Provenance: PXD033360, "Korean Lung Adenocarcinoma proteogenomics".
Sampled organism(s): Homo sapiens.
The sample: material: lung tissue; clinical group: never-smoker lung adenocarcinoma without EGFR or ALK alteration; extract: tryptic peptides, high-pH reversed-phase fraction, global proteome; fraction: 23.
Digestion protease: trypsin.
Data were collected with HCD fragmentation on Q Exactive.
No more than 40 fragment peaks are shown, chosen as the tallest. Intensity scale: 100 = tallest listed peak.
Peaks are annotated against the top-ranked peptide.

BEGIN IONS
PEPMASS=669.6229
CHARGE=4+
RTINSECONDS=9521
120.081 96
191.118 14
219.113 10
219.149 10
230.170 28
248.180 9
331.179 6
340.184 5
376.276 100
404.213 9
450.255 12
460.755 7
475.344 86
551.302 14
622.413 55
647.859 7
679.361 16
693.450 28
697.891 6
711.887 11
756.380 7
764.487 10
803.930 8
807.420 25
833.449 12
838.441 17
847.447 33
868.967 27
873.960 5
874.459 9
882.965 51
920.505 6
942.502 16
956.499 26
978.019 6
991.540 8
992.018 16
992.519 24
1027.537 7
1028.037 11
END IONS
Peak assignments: y1+ 376.276; y2+ 475.344; y3+ 622.413; y4+ 693.450; y5+ 764.487; b2+ 450.255; b3+ 551.302; b4+ 679.361; b5+ 807.420; b6+ 920.505; b7+ 991.540; b9++ 647.859; b10++ 711.887; b12++ 803.930; b13++ 847.447; b14++ 882.965; b15++ 956.499; b16++ 992.018; b17++ 1027.537; b13-H2O++ 838.441; b14-H2O++ 873.960; b14-NH3++ 874.459; AF-CO internal 191.118; AF internal 219.113; imm. F 120.081; whole tag 230.170; b16++ M+1 992.519; b17++ M+1 1028.037
Peptide: [TMT6plex]-GYTQQLAFRQPSSAFAAFVK[TMT6plex]
How sure: 0.99
Modified residues: a TMT 6/10/11-plex tag on the N-terminus and a TMT 6/10/11-plex tag on K20; Share of listed intensity explained: 86%; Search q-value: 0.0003; Protein: Complement C3 (C3, P01024); Location: 1052-1071; Observed mass: 2674.462 Da; Residues whose order the peaks leave open: G1-Y2, F8-R9, P11-S12